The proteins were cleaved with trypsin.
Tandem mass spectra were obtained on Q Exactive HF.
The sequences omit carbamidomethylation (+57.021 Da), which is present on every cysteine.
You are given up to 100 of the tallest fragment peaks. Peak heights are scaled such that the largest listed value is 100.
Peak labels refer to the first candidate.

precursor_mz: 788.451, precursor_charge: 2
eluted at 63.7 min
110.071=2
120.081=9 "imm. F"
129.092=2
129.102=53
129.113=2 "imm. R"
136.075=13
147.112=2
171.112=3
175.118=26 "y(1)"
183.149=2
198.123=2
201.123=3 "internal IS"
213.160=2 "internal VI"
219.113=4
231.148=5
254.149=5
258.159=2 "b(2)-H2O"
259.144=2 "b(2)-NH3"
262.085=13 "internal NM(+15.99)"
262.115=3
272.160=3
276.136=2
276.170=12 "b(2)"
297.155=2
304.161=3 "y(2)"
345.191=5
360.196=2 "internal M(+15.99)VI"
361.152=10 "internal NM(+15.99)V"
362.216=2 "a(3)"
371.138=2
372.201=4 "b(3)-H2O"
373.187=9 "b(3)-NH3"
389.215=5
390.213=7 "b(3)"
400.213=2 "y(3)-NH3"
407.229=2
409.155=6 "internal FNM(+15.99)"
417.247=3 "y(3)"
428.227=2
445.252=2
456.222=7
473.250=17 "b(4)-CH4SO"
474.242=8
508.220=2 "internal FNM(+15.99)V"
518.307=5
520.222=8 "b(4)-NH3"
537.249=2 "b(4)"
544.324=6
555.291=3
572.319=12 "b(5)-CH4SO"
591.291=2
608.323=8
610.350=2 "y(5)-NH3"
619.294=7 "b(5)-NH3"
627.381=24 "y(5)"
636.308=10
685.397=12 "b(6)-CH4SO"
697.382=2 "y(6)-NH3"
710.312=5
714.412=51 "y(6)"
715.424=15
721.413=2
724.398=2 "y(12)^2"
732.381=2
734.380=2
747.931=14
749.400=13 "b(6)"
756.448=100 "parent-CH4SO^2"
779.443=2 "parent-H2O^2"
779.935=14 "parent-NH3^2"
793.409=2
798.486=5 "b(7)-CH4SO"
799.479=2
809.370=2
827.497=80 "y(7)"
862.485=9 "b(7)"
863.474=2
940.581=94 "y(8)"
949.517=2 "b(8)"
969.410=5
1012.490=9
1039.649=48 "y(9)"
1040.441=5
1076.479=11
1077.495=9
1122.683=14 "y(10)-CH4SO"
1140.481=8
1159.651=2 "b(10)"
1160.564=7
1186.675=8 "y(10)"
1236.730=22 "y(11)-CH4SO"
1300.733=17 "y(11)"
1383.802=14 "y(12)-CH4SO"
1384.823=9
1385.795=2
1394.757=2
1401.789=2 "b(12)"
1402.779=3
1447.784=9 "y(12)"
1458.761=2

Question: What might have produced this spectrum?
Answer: KFNM(+15.99)VIISPILER
Match probability: 99%
Not ruled out: -

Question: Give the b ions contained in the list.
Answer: b2, b3, b4, b6, b7, b8, b10 and b12.

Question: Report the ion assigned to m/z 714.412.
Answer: At m/z 714.412 the ion is y(6), which denotes the last 6 residues (SPILER), charge 1+.

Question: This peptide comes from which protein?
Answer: Beta-ureidopropionase (100114526, A0A7M7G229), residues 162 to 174.

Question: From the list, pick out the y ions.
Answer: y1, y2, y3, y5, y6, y7, y8, y9, y10, y11 and y12.